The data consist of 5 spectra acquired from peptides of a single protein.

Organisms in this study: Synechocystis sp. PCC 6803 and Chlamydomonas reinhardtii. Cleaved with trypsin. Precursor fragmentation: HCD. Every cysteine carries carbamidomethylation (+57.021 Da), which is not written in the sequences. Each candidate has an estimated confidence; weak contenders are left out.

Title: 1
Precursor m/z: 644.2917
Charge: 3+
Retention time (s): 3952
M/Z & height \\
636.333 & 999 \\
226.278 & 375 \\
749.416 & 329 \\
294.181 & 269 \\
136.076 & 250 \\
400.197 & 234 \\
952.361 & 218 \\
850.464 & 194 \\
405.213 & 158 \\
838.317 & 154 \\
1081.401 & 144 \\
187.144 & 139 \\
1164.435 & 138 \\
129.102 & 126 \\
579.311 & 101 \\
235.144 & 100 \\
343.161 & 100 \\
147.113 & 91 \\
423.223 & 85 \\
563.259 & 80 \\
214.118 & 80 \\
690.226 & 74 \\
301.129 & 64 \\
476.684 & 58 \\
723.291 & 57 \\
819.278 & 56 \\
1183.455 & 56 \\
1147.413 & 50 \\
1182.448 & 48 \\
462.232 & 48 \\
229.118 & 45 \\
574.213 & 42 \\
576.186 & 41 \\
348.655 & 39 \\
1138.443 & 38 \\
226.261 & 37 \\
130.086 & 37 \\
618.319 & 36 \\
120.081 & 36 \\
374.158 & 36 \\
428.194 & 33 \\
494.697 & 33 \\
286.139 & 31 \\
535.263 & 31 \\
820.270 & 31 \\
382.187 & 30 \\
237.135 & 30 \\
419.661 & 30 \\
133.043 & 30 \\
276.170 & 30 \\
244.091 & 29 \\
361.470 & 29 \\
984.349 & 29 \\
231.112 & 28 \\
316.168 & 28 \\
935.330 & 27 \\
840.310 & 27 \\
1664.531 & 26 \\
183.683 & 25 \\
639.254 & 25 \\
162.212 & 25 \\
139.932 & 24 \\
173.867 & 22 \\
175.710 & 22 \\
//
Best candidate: YVHYCDNETIGGVEFK (0.99)
Interpreted peaks: {"y1+": 147.113, "y2+": 294.181, "y3+": 423.223, "y5+": 579.311, "y6+": 636.333, "y7+": 749.416, "y8+": 850.464, "b3+": 400.197, "b4+": 563.259, "b5+": 723.291, "b6+": 838.317, "b6++": 419.661, "b7+": 952.361, "b7++": 476.684, "b8+": 1081.401, "b9+": 1182.448, "y1-H2O+": 129.102, "y1-NH3+": 130.086, "y2-H2O+": 276.170, "y3-H2O+": 405.213, "y6-H2O+": 618.319, "b3-H2O+": 382.187, "b7-NH3+": 935.330, "b9-H2O+": 1164.435, "a2+": 235.144, "a4+": 535.263, "internal GGV": 214.118, "internal VE": 229.118, "internal VH": 237.135, "internal NE": 244.091, "internal GVE": 286.139, "internal HY": 301.129, "internal GGVE": 343.161, "internal HYCD": 576.186, "immonium F": 120.081, "immonium C(cam)": 133.043, "immonium Y": 136.076, "b9+ isotope": 1183.455}

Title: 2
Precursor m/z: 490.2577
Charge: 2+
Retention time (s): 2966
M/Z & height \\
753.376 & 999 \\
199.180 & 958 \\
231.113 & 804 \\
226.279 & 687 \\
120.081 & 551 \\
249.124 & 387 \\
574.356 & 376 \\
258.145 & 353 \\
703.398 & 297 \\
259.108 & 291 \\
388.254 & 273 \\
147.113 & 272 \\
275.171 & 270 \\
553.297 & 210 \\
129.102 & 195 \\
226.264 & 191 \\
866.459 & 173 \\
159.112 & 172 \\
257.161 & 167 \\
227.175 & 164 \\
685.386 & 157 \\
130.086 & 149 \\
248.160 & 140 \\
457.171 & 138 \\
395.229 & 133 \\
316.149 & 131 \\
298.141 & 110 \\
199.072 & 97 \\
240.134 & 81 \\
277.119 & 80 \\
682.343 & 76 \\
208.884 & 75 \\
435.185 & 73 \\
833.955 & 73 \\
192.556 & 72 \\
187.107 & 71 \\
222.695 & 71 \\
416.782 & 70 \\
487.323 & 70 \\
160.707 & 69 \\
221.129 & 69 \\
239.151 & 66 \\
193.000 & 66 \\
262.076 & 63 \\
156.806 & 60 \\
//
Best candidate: EFESVIQK (0.99)
Interpreted peaks: {"y1+": 147.113, "y2+": 275.171, "y3+": 388.254, "y4+": 487.323, "y5+": 574.356, "y6+": 703.398, "b2+": 277.119, "y1-H2O+": 129.102, "y1-NH3+": 130.086, "y2-H2O+": 257.161, "y2-NH3+": 258.145, "y6-H2O+": 685.386, "b2-H2O+": 259.108, "a2+": 249.124, "internal ESV-H2O": 298.141, "internal ESV": 316.149, "immonium F": 120.081}

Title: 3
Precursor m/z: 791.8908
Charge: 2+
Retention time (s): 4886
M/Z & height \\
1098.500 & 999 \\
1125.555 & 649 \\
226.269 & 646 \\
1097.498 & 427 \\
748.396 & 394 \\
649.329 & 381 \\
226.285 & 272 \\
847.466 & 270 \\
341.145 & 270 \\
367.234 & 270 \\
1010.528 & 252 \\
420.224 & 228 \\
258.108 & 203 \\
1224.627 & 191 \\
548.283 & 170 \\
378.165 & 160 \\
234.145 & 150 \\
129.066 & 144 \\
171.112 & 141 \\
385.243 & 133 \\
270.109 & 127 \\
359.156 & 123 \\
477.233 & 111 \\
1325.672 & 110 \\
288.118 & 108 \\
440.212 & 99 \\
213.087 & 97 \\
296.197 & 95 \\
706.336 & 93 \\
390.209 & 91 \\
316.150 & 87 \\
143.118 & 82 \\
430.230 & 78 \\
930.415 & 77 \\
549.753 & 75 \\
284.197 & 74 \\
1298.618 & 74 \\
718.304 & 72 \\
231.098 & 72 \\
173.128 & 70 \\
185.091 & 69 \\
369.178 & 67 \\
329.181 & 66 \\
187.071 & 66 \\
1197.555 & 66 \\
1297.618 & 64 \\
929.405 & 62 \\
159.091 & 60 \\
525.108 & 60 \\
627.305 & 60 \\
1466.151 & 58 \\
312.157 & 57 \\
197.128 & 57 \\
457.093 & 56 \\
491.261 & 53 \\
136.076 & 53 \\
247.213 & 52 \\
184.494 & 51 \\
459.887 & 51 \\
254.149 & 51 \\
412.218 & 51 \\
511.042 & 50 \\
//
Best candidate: AGETVDYVVTGAWSK (0.99)
Interpreted peaks: {"y2+": 234.145, "y3+": 420.224, "y4+": 491.261, "y5+": 548.283, "y6+": 649.329, "y7+": 748.396, "y8+": 847.466, "y9+": 1010.528, "y10+": 1125.555, "y11+": 1224.627, "y12+": 1325.672, "b2+": 129.066, "b3+": 258.108, "b4+": 359.156, "b4-H2O+": 341.145, "b5-H2O+": 440.212, "b7-H2O+": 718.304, "internal GE": 187.071, "internal ET-H2O": 213.087, "internal ET": 231.098, "internal GET-H2O": 270.109, "internal GET": 288.118, "internal TVD": 316.150, "internal VTGA": 329.181, "internal VDY": 378.165, "internal VDYV": 477.233, "immonium Y": 136.076, "immonium W": 159.091}

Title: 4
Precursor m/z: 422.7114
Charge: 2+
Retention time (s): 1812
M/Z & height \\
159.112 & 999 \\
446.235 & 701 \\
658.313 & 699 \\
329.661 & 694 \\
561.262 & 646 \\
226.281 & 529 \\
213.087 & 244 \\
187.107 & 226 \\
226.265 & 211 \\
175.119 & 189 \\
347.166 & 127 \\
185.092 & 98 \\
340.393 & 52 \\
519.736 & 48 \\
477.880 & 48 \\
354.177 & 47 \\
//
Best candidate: SVPDVGDR (0.99)
Interpreted peaks: {"y1+": 175.119, "y3+": 347.166, "y4+": 446.235, "y5+": 561.262, "y6+": 658.313, "y6++": 329.661, "b2+": 187.107, "a2+": 159.112, "internal PD-CO": 185.092, "internal PD": 213.087}

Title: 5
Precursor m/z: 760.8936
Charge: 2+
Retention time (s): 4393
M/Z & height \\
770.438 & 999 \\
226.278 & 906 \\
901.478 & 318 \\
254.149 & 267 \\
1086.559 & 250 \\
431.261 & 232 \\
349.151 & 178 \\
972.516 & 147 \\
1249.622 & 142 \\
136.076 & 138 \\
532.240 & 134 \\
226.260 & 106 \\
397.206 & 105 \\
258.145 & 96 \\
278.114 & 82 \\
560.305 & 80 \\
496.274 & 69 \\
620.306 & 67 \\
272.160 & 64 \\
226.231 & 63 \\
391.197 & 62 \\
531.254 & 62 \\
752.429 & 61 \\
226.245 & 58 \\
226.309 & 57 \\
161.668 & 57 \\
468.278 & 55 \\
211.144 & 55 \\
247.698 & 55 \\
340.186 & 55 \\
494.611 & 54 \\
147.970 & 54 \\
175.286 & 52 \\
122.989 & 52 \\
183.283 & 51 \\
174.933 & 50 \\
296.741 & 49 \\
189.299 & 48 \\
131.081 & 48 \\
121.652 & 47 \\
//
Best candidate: ASIYNAMPIEGVQK (0.99)
Interpreted peaks: {"y4+": 431.261, "y5+": 560.305, "y7+": 770.438, "y8+": 901.478, "y9+": 972.516, "y10+": 1086.559, "y11+": 1249.622, "b3+": 272.160, "b6+": 620.306, "y2-NH3+": 258.145, "y7-H2O+": 752.429, "b3-H2O+": 254.149, "b5-H2O+": 531.254, "b5-NH3+": 532.240, "a2+": 131.081, "internal PI": 211.144, "internal YN": 278.114, "internal PIE": 340.186, "internal YNA": 349.151, "internal IYN": 391.197, "internal PIEG": 397.206, "internal PIEGV": 496.274, "immonium Y": 136.076}

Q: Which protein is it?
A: Phosphoserine aminotransferase (CHLRE_07g331550v5, A8IH03, Chlamydomonas reinhardtii).

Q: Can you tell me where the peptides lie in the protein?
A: EFESVIQK (90-97), AGETVDYVVTGAWSK (135-149), YVHYCDNETIGGVEFK (186-201), SVPDVGDR (202-209), ASIYNAMPIEGVQK (378-391).

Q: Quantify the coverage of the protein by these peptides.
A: They account for 61 of the protein's 405 residues (15%).